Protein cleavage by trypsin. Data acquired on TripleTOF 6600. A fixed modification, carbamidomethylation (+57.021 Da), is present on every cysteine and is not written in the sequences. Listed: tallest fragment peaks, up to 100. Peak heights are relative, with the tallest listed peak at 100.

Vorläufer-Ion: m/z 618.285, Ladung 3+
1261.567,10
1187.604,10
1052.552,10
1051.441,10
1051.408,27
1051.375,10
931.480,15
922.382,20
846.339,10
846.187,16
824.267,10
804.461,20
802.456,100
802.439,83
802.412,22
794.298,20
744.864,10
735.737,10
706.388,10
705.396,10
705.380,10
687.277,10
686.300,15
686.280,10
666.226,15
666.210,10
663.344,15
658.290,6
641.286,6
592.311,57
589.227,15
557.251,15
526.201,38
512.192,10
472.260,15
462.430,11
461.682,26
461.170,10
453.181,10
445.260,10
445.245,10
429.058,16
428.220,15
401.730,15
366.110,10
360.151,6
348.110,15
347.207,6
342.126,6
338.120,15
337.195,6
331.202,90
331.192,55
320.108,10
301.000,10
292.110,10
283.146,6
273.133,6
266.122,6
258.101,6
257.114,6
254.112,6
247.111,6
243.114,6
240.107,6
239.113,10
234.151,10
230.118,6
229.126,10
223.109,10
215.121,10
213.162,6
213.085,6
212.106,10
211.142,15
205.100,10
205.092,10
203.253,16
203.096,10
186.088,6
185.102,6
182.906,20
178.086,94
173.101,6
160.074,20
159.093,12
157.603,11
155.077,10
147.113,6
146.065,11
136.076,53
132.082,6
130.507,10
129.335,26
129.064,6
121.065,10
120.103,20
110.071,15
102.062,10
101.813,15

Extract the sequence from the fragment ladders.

With m/z 618.285 and charge 3+, the precursor has a neutral mass of 1851.833 Da.

With water plus a proton (19.018) as the starting point, the y ladder from the C-terminus reads:
y1 147.113: +128.095 = K
y2 234.151: +87.038 = S
y3 331.202: +97.051 = P
y4 445.245: +114.043 = N
y5 592.311: +147.066 = F
y6 705.396: +113.085 = L/I
y7 802.439: +97.043 = P
y8 931.480: +129.041 = E
y10 1187.604: +256.124 = tentatively Q + Q
Final y -> MH+: 665.24 = an unassigned stretch

From a start of one proton (1.007), the b ions read from the N-terminal end:
b(n) 366.110: +365.103 = an unassigned stretch
b(n) 666.226: +300.116 = a gap that may be H + Y, or N + W (this step gives no order)
b(n) 794.298: +128.072 = Q
b(n) 1051.408: +257.110 = a gap that may be A + W, or E + Q (this step gives no order)

The complement of y 931.480 lies 128.07 from b 794.298: Q

Reading, N- to C-terminus: (365.103 Da)(300.116 Da)QQEPLFNPSK (unresolved stretches are given as masses). L = Leu or Ile.

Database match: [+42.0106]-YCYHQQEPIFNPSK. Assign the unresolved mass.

The gap of 365.103 is [+42.0106]-YC[+57.0215], calculated 365.105.
The gap of 300.116 is YH, calculated 300.122.
The peptide's calculated mass is 1851.825 Da.

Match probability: 85%
Fragment matches: 110.071 (imm(H)) | 136.076 (imm(Y)) | 147.113 (y1) | 178.086 (a1) | 211.142 (internal PI) | 212.106 (internal NP) | 234.151 (y2) | 266.122 (internal HQ) | 331.202 (y3) | 338.120 (a2) | 348.110 (b2-H2O) | 366.110 (b2) | 401.730 (y7^2) | 428.220 (y4-NH3) | 445.245 (y4) | 453.181 (b6-NH3^2) | 461.682 (b6^2) | 472.260 (internal PIFN) | 526.201 (b7^2) | 557.251 (internal YHQQ) | 589.227 (internal CYHQ) | 592.311 (y5) | 666.226 (b4) | 705.396 (y6) | 794.298 (b5) | 802.439 (y7) | 922.382 (b6) | 931.480 (y8) | 1051.408 (b7) | 1187.604 (y10) | 1261.567 (b9)